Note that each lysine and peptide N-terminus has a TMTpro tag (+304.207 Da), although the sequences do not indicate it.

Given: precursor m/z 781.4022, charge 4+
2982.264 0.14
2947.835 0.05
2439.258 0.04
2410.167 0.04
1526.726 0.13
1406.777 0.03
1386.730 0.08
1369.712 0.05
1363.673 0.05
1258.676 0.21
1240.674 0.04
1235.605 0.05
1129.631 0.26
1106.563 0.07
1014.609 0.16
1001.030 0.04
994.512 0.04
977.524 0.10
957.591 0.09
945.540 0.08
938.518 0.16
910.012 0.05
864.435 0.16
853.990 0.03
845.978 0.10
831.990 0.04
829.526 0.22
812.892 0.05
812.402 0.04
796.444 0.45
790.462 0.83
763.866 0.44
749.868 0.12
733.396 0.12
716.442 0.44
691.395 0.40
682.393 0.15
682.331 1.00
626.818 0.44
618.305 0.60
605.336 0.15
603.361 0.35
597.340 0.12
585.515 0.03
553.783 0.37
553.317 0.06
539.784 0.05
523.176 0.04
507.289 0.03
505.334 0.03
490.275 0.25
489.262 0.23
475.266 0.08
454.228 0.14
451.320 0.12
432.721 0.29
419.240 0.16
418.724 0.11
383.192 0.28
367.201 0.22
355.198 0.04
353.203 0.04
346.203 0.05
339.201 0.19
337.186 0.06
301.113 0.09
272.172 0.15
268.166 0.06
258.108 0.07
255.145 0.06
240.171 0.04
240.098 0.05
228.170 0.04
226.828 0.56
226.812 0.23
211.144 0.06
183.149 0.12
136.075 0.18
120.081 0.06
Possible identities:
#1 YHQMLEEQYPLQEN(deam)GQILLAFPR - high, 99%
Theoretical neutral mass: 3121.5867 Da
Precursor mass error: -2.3 ppm
Backbone bonds with an ion: 20 of 22
Residues the ladder does not order: Y1-H2, P22-R23
Fragment matches: 272.172 -> y2, 419.240 -> y3, 490.275 -> y4, 603.361 -> y5, 716.442 -> y6, 829.526 -> y7, 957.591 -> y8, 1014.609 -> y9, 1129.631 -> y10, 1258.676 -> y11, 1386.730 -> y12, 605.336 -> b2, 733.396 -> b3, 367.201 -> b3++, 864.435 -> b4, 432.721 -> b4++, 977.524 -> b5, 489.262 -> b5++, 1106.563 -> b6, 553.783 -> b6++, 1235.605 -> b7, 618.305 -> b7++, 1363.673 -> b8, 682.331 -> b8++, 1526.726 -> b9, 763.866 -> b9++, 812.402 -> b10++, 255.145 -> y2-NH3, 1240.674 -> y11-H2O, 1369.712 -> y12-NH3, 183.149 -> int. PL-CO, 211.144 -> int. PL, 240.098 -> int. EQ-H2O, 258.108 -> int. EQ, 301.113 -> int. N(deam)GQ, 339.201 -> int. PLQ, 120.081 -> F immonium, 136.075 -> Y immonium

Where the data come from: The proteins underwent trypsin digestion. For these measurements the instrument was Orbitrap Fusion Lumos.